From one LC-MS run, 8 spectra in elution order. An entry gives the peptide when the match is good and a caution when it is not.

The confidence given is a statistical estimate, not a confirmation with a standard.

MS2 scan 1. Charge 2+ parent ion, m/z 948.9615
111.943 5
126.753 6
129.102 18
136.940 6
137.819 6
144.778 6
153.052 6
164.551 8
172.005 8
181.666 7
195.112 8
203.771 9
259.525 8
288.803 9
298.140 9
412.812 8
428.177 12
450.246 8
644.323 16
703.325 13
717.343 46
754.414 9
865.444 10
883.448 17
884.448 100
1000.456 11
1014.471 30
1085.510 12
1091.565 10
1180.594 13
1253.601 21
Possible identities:
1. KKEEEPAAPAEPSNE[Methyl]EK 0.20
2. KKEEEPAAPAEPSNEE[Methyl]K 0.20
Labelled peaks (best match):
ion	m/z
y1-H2O	129.102
EPA internal	298.140
EPSN internal	428.177
b5	644.323
y6	717.343
b8-H2O	865.444
b8	883.448
y9	1014.471
y10	1085.510
b11	1180.594
y12	1253.601

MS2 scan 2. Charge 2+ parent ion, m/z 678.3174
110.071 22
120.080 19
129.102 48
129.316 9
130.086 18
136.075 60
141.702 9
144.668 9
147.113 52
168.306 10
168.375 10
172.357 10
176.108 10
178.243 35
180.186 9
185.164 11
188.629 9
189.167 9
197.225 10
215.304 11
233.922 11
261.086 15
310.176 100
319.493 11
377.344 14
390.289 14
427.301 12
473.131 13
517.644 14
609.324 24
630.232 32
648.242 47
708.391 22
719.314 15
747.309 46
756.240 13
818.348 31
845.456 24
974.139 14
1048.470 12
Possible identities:
1. YD[Dehydrated]YSHVAIDYK 0.85
Order not shown by the fragments: Y1-D2, Y3-S4, I8-D9
Labelled peaks:
ion	m/z
Imm-H	110.071
y1-H2O	129.102
y1-NH3	130.086
Imm-Y	136.075
y1	147.113
b2	261.086
y2	310.176
y5	609.324
b5-H2O	630.232
b5	648.242
y6	708.391
a6	719.314
b6	747.309
b7	818.348
y7	845.456

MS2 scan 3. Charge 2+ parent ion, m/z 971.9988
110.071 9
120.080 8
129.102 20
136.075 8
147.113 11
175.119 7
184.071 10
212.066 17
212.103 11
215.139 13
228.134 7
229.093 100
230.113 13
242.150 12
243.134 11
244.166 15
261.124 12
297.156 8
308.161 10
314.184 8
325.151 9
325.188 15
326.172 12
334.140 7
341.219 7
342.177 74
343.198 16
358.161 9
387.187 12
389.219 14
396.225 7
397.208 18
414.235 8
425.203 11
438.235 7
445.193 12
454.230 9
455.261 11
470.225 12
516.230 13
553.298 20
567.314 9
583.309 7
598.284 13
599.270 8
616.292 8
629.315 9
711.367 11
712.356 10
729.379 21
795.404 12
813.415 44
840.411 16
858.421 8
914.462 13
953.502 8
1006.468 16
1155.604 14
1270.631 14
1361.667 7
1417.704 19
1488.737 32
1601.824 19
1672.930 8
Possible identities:
1. NNILAFDLQTP[Oxidation]FKYDK 0.75
Labelled peaks:
ion	m/z
Imm-F	120.080
y1-H2O	129.102
Imm-Y	136.075
y1	147.113
b2-NH3	212.066
QT-H2O internal	212.103
NI internal	228.134
b2	229.093
QT internal	230.113
LQ internal	242.150
P[Oxidation]F internal	261.124
a3	314.184
b3-NH3	325.151
LQT-H2O internal	325.188
AFD internal	334.140
NIL internal	341.219
b3	342.177
LQT internal	343.198
P[Oxidation]FK internal	389.219
y3	425.203
b4-NH3	438.235
b4	455.261
y4	553.298
y6-H2O	795.404
y6	813.415
y7	914.462
y9	1155.604
y10	1270.631
y11	1417.704
y12	1488.737
y13	1601.824

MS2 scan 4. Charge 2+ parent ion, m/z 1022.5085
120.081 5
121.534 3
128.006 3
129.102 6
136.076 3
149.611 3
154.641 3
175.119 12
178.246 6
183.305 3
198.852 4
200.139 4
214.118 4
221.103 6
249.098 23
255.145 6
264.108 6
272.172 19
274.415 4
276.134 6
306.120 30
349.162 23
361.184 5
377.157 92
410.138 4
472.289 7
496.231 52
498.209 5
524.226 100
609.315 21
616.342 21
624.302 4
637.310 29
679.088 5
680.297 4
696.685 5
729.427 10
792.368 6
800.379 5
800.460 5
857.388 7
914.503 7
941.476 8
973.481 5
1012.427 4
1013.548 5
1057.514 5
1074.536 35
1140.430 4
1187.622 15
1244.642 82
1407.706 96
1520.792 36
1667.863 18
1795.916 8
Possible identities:
1. [Glu->pyro-Glu]-EHGAFIYGIC[Carbamidomethyl]NAIGSSIPR 0.75
Labelled peaks:
ion	m/z
Imm-F	120.081
Imm-Y	136.076
y1	175.119
a2	221.103
b2	249.098
y2-NH3	255.145
y2	272.172
GAF internal	276.134
b3	306.120
a4	349.162
b4	377.157
y4	472.289
a5	496.231
b5	524.226
a6	609.315
y6	616.342
b6	637.310
y7	729.427
b7	800.379
y8	800.460
b8	857.388
y9	914.503
y10-NH3	1057.514
y10	1074.536
y11	1187.622
y12	1244.642
y13	1407.706
y14	1520.792
y15	1667.863
y17	1795.916

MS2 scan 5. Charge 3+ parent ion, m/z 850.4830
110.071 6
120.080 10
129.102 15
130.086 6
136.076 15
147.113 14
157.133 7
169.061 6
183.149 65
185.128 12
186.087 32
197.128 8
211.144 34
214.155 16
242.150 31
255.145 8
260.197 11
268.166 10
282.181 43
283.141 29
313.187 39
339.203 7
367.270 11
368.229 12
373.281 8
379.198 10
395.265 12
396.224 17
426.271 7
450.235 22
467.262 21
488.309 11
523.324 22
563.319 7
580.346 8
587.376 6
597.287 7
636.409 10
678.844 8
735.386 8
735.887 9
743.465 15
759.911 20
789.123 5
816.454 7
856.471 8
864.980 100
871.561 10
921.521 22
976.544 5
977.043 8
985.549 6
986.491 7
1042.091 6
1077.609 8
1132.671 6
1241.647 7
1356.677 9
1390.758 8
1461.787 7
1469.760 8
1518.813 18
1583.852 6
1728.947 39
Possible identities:
1. ANPIAIQIPIGAEENFKGVVDLIK 0.99
Protein: Elongation factor G (fusA, A0A0S3UJJ2) | Protein's organism: Prevotella intermedia | Peptide ends: one end was not made by the enzyme | Order not shown by the fragments: A1-N2, N15-F16, G18-V19
Labelled peaks:
ion	m/z
Imm-F	120.080
y1-H2O	129.102
y1-NH3	130.086
y1	147.113
IA-CO internal	157.133
b2-NH3	169.061
PI-CO internal	183.149
IA internal	185.128
b2	186.087
PI internal	211.144
IQ-CO internal	214.155
IQ internal	242.150
a3	255.145
y2	260.197
PIG internal	268.166
PIA internal	282.181
b3	283.141
AIQ internal	313.187
QIP internal	339.203
a4	368.229
y3	373.281
b4-NH3	379.198
PIAI internal	395.265
b4	396.224
IAIQ internal	426.271
b5-NH3	450.235
b5	467.262
y4	488.309
PIAIQ internal	523.324
b6-NH3	563.319
b6	580.346
y5	587.376
PIGAEE internal	597.287
PIAIQI internal	636.409
y7	743.465
y14^2	759.911
y15^2	816.454
y16-NH3^2	856.471
y16^2	864.980
y8	871.561
y17^2	921.521
y18-H2O^2	976.544
y18-NH3^2	977.043
y18^2	985.549
y19^2	1042.091
y20^2	1077.609
y10	1132.671
y12	1390.758
y13	1461.787
y14	1518.813
y16	1728.947

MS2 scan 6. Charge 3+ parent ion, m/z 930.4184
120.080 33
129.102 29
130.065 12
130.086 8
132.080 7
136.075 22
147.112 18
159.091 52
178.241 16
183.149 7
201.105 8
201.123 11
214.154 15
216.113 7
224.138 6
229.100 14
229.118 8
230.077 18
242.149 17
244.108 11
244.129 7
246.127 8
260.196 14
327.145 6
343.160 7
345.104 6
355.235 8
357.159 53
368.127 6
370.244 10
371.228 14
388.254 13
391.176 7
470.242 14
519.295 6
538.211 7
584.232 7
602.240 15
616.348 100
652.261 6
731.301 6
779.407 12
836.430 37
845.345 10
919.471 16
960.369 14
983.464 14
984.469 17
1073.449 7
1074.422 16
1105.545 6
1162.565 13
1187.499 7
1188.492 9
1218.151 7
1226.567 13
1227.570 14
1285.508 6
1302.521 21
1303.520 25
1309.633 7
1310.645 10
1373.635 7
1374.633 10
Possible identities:
1. NDDKEGWDNIDIFGWM[Oxidation]GYPMQIK isolated at M+1 0.98
Order not shown by the fragments: N1-D2, K4-E5, G6-W7, N9-I10, G14-W15
Labelled peaks:
ion	m/z
Imm-F	120.080
y1-H2O	129.102
y1-NH3	130.086
Imm-Y	136.075
y1	147.112
Imm-W	159.091
PM-CO internal	201.105
ID-CO internal	201.123
QI-CO internal	214.154
GW-CO internal	216.113
PM internal	229.100
ID internal	229.118
b2	230.077
QI internal	242.149
GW internal	244.108
DK internal	244.129
y2	260.196
DNI internal	343.160
b3	345.104
PMQ internal	357.159
M[Oxidation]GY internal	368.127
y3-H2O	370.244
y3-NH3	371.228
y3	388.254
FGW internal	391.176
PMQI internal	470.242
y4	519.295
FGWM[Oxidation] internal	538.211
b5-H2O	584.232
b5	602.240
y5	616.348
y6	779.407
y7	836.430
b7	845.345
y8-CH4SO	919.471
b8	960.369
y8	983.464
y8 M+1	984.469
y9-CH4SO	1105.545
y10-CH4SO	1162.565
b10	1187.499
y10	1226.567
y10 M+1	1227.570
b11	1302.521
b11 M+1	1303.520
y11-CH4SO	1309.633
y11-CH4SO M+1	1310.645
y11	1373.635
y11 M+1	1374.633

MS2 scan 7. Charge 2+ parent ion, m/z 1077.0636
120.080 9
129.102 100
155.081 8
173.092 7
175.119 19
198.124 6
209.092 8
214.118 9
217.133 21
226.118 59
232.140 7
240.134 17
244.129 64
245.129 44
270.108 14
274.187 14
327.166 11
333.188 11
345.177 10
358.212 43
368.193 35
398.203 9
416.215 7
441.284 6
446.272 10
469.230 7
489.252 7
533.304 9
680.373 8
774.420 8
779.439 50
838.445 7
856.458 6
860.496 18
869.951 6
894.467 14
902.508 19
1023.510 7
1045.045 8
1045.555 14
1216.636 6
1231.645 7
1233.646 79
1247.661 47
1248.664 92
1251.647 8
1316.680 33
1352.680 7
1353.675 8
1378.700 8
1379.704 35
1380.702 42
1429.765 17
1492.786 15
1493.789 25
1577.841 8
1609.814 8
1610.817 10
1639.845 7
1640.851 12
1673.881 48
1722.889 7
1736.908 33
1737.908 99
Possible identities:
1. ATDKPFLMLIEDVFSITGR 0.75
Labelled peaks:
ion	m/z
Imm-F	120.080
b2-H2O	155.081
b2	173.092
y1	175.119
y2	232.140
b3-H2O	270.108
TDK-H2O internal	327.166
y3	333.188
TDK internal	345.177
PFL internal	358.212
b4-H2O	398.203
b4	416.215
y4	446.272
PFLM internal	489.252
y5	533.304
y6	680.373
y7	779.439
y8	894.467
y9	1023.510
y13	1493.789
y15	1737.908

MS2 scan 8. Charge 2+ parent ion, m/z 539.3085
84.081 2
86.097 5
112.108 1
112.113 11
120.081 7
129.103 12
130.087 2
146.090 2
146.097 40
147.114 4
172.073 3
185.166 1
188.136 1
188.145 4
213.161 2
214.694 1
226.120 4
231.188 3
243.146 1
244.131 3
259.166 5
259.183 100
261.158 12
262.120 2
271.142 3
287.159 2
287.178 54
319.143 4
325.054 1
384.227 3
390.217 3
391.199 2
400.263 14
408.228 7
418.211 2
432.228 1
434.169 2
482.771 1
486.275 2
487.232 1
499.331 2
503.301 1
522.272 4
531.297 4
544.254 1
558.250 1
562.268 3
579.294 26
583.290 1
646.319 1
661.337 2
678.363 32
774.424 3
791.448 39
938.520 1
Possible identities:
1. [Delta:H(2)C(2)]-LFLVGNFNK 0.85
Order not shown by the fragments: none
Labelled peaks:
ion	m/z
Imm-K-NH3	84.081
Imm-L/I	86.097
a1	112.113
Imm-F	120.081
y1-H2O	129.103
y1-NH3	130.087
y1	147.114
GN internal	172.073
LV-CO internal	185.166
LV internal	213.161
y2-H2O	243.146
y2-NH3	244.131
a2	259.183
y2	261.158
NF internal	262.120
VGN internal	271.142
b2	287.178
GNF internal	319.143
LVGN internal	384.227
y3-H2O	390.217
y3-NH3	391.199
b3	400.263
y3	408.228
VGNF internal	418.211
b4	499.331
y4	522.272
y5-NH3	562.268
y5	579.294
y6-NH3	661.337
y6	678.363
y7-NH3	774.424
y7	791.448
y8	938.520

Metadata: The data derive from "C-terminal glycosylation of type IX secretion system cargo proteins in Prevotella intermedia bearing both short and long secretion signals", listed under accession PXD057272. The sample was sourced from Prevotella intermedia ATCC 25611 = DSM 20706. Conditions of this sample: strain: ATCC 25611; medium: brain-heart infusion and tryptic soy broth with hemin, vitamin K and cysteine; time: 24 h growth. Cleaved with trypsin. Acquisition was done on Orbitrap Fusion Lumos.